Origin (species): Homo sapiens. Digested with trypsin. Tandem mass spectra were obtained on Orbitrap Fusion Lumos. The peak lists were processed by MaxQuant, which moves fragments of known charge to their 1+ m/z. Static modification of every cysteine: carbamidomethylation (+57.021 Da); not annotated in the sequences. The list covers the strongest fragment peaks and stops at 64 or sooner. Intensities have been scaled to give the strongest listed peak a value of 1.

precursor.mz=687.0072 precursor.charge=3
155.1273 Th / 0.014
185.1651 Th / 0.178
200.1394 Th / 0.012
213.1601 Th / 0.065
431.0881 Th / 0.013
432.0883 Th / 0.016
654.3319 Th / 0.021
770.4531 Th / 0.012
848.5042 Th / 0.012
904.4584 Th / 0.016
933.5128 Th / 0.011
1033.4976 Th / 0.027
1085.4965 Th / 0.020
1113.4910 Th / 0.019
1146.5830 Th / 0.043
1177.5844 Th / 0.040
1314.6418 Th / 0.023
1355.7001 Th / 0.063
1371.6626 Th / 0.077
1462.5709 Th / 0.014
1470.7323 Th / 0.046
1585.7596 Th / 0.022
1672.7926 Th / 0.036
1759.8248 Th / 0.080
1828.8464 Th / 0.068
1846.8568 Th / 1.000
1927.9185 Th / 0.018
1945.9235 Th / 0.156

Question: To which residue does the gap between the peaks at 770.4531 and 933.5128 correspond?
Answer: The step is 163.0597; tyrosine (Y) has residue mass 163.0633 and matches it.

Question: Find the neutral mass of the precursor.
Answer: 2058.000 Da, the result of (m/z minus 1.00728) times 3.

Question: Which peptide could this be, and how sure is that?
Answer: IVSSSDVGHDEYSTQSLVK[+8.0142]
Match confidence: 0.99

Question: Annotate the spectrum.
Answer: 1846.8568 y17; 185.1651 a2; 1945.9235 y18; 1759.8248 y16; 1371.6626 y12; 1828.8464 y17-H2O; 213.1601 b2; 1470.7323 y13; 1177.5844 y10; 1672.7926 y15; 1314.6418 y11; 1585.7596 y14; 1927.9185 y18-H2O; 155.1273 y1; 770.4531 y7; 933.5128 y8

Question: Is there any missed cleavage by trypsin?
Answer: No missed sites.

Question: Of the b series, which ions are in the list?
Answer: b2.